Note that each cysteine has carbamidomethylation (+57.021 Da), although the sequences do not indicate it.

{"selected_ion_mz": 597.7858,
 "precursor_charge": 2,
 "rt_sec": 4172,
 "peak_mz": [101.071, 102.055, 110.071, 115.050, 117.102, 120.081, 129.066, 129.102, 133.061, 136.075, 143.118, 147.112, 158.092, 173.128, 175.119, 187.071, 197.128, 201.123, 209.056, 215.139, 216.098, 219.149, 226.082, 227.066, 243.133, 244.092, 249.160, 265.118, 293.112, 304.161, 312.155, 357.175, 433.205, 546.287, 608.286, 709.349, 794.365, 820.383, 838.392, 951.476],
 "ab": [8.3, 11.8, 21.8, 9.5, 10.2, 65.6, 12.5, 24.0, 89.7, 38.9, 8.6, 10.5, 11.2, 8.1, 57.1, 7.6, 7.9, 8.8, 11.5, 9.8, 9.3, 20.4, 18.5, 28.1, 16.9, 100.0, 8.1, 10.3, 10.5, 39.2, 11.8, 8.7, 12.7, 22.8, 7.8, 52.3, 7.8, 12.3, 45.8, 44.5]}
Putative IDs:
#1 DQLEYLEER (99%)
Modifications: none | Molecular formula: C51H79N13O20 | Monoisotopic mass: 1193.5564 Da | Bond coverage: 7 of 8 | Stretches of unproven order: D1-Q2
Annotation:
* 175.119 = y1
* 304.161 = y2
* 433.205 = y3
* 546.287 = y4
* 709.349 = y5
* 838.392 = y6
* 951.476 = y7
* 244.092 = b2
* 357.175 = b3
* 158.092 = y1-NH3
* 820.383 = y6-H2O
* 226.082 = b2-H2O
* 227.066 = b2-NH3
* 216.098 = a2
* 215.139 = int. LE-CO
* 243.133 = int. LE
* 265.118 = int. EY-CO
* 293.112 = int. EY
* 101.071 = imm(Q)
* 102.055 = imm(E)
* 136.075 = imm(Y)

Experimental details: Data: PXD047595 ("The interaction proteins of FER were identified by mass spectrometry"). Material from Arabidopsis thaliana was analysed. Experimental condition: genotype: FER-GFP transgenic; treatment: FER-GFP pull-down. The digestion used trypsin. Peptides were fragmented with HCD and the spectra were recorded on Q Exactive Plus.